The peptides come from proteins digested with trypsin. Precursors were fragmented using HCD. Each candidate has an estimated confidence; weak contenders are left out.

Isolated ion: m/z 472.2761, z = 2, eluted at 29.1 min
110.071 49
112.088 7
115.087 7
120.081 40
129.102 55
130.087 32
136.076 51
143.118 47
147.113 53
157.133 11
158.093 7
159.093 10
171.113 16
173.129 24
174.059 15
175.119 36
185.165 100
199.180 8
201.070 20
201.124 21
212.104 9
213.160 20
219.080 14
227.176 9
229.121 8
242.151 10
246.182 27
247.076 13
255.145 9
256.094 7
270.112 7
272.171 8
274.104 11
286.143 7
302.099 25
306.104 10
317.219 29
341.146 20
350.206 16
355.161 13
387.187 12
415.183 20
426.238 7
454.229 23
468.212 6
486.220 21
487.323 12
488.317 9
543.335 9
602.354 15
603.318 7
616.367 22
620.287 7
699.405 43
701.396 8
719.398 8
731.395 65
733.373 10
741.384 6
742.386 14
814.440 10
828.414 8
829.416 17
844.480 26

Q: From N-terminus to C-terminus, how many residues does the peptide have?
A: The peptide has 9 residues.

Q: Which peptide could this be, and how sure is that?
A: VLDEGIAVK
Chance of being right: 0.99

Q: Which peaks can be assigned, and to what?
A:
- y1-18, 129.102
- y1-17, 130.087
- y1, 147.113
- a2, 185.165
- b2, 213.160
- int(GIA), 242.151
- y2, 246.182
- int(DEG), 302.099
- y3, 317.219
- int(LDEG), 415.183
- y5, 487.323
- y6, 616.367
- y7, 731.395
- y8, 844.480

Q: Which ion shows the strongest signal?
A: At m/z 185.165: a2, corresponding to the first 2 residues (VL), charge 1+, minus CO.